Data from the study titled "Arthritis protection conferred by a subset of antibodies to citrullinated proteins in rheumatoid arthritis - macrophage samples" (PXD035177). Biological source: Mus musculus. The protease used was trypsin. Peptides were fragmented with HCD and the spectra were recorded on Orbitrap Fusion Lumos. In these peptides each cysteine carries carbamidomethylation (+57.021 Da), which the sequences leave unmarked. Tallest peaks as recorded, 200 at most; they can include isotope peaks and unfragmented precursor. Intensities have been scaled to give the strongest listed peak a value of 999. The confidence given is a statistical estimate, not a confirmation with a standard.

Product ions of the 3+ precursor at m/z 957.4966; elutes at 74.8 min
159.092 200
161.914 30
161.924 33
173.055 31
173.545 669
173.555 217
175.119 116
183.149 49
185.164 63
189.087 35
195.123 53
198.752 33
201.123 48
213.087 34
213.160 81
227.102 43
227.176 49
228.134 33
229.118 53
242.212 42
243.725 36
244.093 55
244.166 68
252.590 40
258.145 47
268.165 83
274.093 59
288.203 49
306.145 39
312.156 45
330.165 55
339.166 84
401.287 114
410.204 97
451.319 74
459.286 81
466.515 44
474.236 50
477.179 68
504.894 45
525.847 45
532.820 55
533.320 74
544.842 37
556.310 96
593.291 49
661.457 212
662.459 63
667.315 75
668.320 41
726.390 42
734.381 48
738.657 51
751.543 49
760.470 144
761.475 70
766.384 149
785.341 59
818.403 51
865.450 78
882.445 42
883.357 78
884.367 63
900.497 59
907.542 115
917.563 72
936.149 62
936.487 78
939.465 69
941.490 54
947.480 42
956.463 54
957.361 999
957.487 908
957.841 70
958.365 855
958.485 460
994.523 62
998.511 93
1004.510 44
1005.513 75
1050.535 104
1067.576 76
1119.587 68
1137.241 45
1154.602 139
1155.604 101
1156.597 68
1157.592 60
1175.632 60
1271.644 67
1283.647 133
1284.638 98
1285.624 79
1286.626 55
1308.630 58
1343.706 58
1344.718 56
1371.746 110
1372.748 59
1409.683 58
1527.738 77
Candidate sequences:
- LVVEESPFLTLDMLESCFPYVLLR | 90%
Modifications: only the fixed ones
Formula: C133H208N28O38S2
Calculated monoisotopic mass: 2869.4646 Da
Precursor error: +1.2 ppm
Backbone bonds with an ion: 10 of 23
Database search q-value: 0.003
Protein match: Nck-associated protein 1-like (Nckap1l, Q8K1X4)
Organism: Mus musculus
Neutral mass: 2869.468 Da
Ion assignments:
175.12	y1
185.16	a2
213.16	b2
288.20	y2
401.29	y3
760.47	y6
761.48	y6 M+1
907.54	y7
1050.54	y8-NH3
1067.58	y8
1154.60	y9
1155.60	y9 M+1
1156.60	y9 M+2
1157.59	y9 M+3
1283.65	y10
1343.71	b12
1344.72	b12 M+1